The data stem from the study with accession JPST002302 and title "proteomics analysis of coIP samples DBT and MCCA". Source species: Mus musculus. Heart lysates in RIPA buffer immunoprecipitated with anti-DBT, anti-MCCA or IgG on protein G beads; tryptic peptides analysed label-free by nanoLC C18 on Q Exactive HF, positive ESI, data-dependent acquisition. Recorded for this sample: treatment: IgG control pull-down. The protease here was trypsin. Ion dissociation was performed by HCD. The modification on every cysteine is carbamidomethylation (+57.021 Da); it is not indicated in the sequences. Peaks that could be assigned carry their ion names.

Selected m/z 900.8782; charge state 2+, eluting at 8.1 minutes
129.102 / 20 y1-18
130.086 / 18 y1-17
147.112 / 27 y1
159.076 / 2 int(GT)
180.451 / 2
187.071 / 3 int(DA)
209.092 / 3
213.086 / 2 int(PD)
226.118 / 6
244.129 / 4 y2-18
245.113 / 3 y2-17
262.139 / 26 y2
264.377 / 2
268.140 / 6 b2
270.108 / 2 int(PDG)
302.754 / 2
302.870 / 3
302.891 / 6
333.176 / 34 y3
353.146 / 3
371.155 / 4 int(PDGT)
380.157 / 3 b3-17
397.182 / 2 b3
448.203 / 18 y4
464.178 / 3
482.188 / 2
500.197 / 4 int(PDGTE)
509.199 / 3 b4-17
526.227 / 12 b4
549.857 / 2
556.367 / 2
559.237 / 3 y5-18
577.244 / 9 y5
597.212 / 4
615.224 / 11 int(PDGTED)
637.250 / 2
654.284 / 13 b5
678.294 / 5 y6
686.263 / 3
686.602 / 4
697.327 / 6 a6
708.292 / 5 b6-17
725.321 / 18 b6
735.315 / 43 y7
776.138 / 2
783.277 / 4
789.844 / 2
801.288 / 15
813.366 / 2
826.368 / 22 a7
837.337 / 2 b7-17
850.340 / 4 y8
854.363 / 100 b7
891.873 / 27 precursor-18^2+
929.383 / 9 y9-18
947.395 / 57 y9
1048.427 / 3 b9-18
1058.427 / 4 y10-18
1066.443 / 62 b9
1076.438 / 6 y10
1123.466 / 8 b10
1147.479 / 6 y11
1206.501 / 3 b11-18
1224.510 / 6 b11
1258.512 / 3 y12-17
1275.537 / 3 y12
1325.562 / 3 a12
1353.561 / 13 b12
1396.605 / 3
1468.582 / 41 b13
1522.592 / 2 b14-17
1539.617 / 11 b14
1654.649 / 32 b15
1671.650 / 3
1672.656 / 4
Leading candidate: [Gln->pyro-Glu]-QREEQAEPDGTEDADK
Posterior probability: 0.99
Lower-ranked matches: -
Theoretical neutral mass: 1799.7446 Da; Precursor error: -1.5 ppm; Explained intensity: 90%; Cleavages seen: 14 of 15; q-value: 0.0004; Protein: Myosin-6 (Myh6, Q02566); Protein's organism: Mus musculus; Neutral mass: 1799.742 Da